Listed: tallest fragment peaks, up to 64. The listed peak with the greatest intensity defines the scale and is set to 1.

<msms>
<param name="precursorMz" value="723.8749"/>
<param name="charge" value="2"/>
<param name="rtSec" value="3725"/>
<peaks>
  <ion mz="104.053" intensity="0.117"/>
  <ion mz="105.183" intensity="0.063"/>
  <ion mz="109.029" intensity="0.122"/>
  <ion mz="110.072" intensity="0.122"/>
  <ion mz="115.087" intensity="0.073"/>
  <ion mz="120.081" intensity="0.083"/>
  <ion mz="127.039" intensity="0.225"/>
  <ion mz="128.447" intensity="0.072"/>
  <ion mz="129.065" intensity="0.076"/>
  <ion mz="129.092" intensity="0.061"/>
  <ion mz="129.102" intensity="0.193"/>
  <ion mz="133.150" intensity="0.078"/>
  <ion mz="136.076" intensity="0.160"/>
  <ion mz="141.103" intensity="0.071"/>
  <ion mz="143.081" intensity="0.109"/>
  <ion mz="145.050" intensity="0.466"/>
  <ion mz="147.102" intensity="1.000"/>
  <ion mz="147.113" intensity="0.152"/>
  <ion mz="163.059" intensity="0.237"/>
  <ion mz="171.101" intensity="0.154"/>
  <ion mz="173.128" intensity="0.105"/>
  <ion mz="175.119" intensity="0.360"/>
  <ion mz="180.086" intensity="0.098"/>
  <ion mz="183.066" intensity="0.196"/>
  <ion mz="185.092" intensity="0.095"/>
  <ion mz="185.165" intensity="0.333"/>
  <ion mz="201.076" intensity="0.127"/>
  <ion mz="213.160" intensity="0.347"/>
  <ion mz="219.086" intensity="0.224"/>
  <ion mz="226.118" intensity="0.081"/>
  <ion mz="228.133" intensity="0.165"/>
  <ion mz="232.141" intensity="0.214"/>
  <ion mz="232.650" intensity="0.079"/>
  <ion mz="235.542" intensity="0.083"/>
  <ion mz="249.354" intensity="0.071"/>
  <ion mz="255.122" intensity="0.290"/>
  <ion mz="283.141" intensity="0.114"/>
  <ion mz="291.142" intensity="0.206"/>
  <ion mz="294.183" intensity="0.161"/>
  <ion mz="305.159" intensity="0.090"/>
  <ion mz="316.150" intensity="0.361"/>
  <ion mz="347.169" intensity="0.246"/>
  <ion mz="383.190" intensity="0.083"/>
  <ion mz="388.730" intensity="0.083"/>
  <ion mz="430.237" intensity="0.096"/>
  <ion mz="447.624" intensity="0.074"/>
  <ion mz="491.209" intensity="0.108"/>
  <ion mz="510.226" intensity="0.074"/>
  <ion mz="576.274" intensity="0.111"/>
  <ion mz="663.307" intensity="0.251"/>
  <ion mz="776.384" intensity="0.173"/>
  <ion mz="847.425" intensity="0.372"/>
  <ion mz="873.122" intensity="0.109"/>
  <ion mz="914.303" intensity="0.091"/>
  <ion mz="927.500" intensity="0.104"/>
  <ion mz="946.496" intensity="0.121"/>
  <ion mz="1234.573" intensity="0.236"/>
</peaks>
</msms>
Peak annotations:
| m/z | ion |
|---|---|
| 175.119 | y1 |
| 185.165 | a2 |
| 213.160 | b2 |
| 232.141 | y2 |
| 347.169 | y3 |
| 576.274 | y6 |
| 663.307 | y7 |
| 776.384 | y8 |
| 847.425 | y9 |
| 946.496 | y10 |
Candidate: VLAGC[+57.0215]VALSGTADGR (0.99)
Formula: C59H103N19O21S; Matched intensity: 26%; Backbone bonds with an ion: 9 of 14; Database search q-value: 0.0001; Protein: EF-hand domain-containing protein (CHLRE_06g302200v5, A0A2K3DR30); Location: 272-286; Order not shown by the fragments: V1-L2, A3-C5, G10-A12

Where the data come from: Sample organism: Chlamydomonas reinhardtii. The sample: strain: 21gr (CC-1690, mt+); genotype: wild type; material: cilia. The digest was prepared with trypsin. Acquisition: HCD on Q Exactive HF.